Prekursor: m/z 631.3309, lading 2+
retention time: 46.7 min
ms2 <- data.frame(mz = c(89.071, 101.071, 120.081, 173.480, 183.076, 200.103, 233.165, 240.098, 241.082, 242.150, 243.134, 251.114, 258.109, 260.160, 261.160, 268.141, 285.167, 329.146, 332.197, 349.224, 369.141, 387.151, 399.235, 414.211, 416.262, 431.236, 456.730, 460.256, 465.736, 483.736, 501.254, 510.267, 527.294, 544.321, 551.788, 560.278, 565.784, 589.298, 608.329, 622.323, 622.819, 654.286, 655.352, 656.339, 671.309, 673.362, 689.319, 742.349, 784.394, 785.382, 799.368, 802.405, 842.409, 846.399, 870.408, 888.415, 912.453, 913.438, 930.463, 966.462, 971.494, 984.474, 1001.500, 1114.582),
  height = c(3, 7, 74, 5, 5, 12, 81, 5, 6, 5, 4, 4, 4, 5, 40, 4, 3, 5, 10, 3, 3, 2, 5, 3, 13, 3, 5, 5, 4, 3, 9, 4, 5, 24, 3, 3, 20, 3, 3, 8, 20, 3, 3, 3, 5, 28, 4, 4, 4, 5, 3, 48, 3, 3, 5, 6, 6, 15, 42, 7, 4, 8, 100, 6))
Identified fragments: 1001.500 -> y8, 233.165 -> a2, 120.081 -> immonium F, 802.405 -> y6, 930.463 -> y7, 261.160 -> b2, 673.362 -> y5, 544.321 -> y4, 565.784 -> b9++, 622.819 -> p-NH3++, 913.438 -> y7-NH3, 416.262 -> y3, 200.103 -> int. AQ, 332.197 -> b3, 501.254 -> y8++, 622.323 -> p-H2O++, 101.071 -> immonium Q, 1114.582 -> y9, 912.453 -> y7-H2O, 240.098 -> int. QE-H2O, 242.150 -> y2-H2O, 785.382 -> y6-NH3, 527.294 -> y4-NH3, 399.235 -> y3-NH3, 460.256 -> b4, 260.160 -> y2, 329.146 -> int. AQE, 456.730 -> y7-H2O++, 258.109 -> int. QE, 243.134 -> y2-NH3, 784.394 -> y6-H2O, 465.736 -> y7++, 655.352 -> y5-H2O, 846.399 -> b7, 589.298 -> b5, 414.211 -> int. EQR, 369.141 -> int. QEE-H2O, 285.167 -> int. QR, 656.339 -> y5-NH3, 387.151 -> int. QEE
Best candidate: FLAQEEQRQL (99%)
PTMs: none | Monoisotopic mass: 1260.6463 Da | Error: +0.8 ppm | Backbone bonds with an ion: 9 of 9 | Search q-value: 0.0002 | Source protein: E3 ubiquitin-protein ligase TRIM58 (TRIM58, Q8NG06) | Species: Homo sapiens | Measured neutral mass: 1260.647 Da

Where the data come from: Sample: Homo sapiens. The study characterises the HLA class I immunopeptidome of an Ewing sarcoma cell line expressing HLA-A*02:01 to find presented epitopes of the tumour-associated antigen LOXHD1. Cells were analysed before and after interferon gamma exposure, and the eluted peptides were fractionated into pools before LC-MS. A protease was not used on the sample before the peptides were measured. The measurements used Orbitrap Fusion as the mass spectrometer and HCD for fragmentation.